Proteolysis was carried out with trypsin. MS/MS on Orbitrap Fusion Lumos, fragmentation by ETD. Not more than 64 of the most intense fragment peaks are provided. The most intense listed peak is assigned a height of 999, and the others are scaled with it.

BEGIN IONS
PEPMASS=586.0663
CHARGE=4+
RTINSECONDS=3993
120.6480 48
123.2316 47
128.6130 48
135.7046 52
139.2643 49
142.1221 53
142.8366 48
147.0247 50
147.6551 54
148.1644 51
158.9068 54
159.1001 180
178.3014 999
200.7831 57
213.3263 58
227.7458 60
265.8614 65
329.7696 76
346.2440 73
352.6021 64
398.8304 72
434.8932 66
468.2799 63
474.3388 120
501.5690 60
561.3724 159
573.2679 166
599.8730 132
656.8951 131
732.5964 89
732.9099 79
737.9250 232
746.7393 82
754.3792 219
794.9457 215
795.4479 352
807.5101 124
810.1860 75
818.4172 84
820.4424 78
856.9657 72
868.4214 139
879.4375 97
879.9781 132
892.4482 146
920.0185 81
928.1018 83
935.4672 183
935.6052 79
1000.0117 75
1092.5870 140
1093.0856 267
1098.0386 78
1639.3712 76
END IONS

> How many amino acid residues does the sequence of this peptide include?
Length: 19 residues.

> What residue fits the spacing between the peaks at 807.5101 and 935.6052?
Peak-to-peak difference 128.0951; matches lysine (K), residue mass 128.0950.

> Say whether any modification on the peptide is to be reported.
Yep: oxidation on M16.

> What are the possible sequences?
SKIKSFVKVYNYNHLM(+15.99)PTR - 0.99

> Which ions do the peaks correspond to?
159.1001 = z1, 346.2440 = c3, 474.3388 = c4, 561.3724 = c5, 573.2679 = z9(2+), 737.9250 = c12(2+), 746.7393 = z18(3+), 754.3792 = z6, 794.9457 = c13(2+), 795.4479 = c13(2+) isotope, 807.5101 = c7, 868.4214 = z7, 920.0185 = c15(2+), 935.6052 = c8, 1092.5870 = c18(2+), 1093.0856 = c18(2+) isotope

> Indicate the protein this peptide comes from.
Large ribosomal subunit protein eL27 (RPL27, P61353), residues 66 to 84.